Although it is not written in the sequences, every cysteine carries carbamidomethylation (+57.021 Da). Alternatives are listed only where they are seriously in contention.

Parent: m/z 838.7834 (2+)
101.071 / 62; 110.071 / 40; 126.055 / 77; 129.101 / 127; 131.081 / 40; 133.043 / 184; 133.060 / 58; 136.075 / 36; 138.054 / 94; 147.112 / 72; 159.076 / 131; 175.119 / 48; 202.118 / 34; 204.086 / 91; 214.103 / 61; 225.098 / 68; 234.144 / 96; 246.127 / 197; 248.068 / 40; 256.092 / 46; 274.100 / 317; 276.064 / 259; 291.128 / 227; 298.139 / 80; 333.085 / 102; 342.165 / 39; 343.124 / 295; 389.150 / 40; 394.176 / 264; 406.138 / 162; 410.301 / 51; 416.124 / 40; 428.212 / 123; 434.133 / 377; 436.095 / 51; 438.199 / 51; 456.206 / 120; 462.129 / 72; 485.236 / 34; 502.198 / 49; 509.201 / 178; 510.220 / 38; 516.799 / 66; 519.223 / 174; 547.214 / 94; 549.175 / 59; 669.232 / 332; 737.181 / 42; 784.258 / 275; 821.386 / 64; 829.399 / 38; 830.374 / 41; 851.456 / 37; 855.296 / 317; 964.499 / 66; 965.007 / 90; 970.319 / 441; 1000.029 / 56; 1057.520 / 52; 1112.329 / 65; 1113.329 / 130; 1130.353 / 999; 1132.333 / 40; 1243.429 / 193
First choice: TGECVCDADCDCSK (confidence 0.99)
Precursor mass error: -3.6 ppm; Bond coverage: 10 of 13; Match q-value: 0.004; Measured neutral mass: 1675.552 Da; Peptide ends: one end was not made by the enzyme
Fragment ions:
129.101 → y1-18
131.081 → a2
133.043 → Imm-C(cam)
147.112 → y1
159.076 → b2
234.144 → y2
248.068 → CS internal
276.064 → CD internal
389.150 → ECV internal
394.176 → y3
436.095 → CDC internal
462.129 → CDAD internal
509.201 → y4
519.223 → a5
547.214 → b5
549.175 → ECVC internal
669.232 → y5
784.258 → y6
855.296 → y7
970.319 → y8
1113.329 → y9-17
1130.353 → y9

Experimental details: organism=Dreissena rostriformis bugensis. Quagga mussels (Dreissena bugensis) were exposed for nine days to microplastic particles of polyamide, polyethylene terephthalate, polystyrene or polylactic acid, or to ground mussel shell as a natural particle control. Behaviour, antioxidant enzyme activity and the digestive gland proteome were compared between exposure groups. Sample conditions: material: digestive gland. Proteins were subjected to digestion with trypsin. Acquisition instrument: Q Exactive HF-X.